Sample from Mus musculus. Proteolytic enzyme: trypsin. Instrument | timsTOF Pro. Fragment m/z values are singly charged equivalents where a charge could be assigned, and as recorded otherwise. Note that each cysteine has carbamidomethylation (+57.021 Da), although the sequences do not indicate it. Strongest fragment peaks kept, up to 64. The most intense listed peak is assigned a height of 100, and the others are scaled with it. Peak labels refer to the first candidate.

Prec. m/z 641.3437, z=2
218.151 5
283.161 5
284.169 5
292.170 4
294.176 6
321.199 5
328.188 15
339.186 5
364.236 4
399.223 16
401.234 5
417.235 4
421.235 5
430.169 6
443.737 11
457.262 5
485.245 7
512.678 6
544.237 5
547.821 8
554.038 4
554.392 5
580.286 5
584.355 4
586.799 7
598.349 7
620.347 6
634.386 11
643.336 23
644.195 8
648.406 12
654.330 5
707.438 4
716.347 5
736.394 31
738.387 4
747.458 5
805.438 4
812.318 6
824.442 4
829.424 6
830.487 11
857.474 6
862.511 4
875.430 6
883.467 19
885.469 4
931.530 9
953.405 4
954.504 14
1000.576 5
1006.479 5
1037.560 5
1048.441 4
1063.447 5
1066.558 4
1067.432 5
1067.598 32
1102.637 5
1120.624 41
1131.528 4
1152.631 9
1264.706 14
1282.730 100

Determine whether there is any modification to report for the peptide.
Yes - hydroxyisobutyrylation on K7.

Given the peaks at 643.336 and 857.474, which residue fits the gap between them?
They sit 214.138 apart, and that matches lysine (K) with hydroxyisobutyrylation (residue mass 214.132).

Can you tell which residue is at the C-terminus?
Residue: arginine (R).

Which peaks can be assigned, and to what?
736.394 = y5 | 883.467 = y6 | 954.504 = y7 | 1067.598 = y8 | 328.188 = b3 | 399.223 = b4 | 643.336 = b6 | 857.474 = b7

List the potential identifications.
  DVIAFPK[hydroxyisobutyryl]SYR: 0.90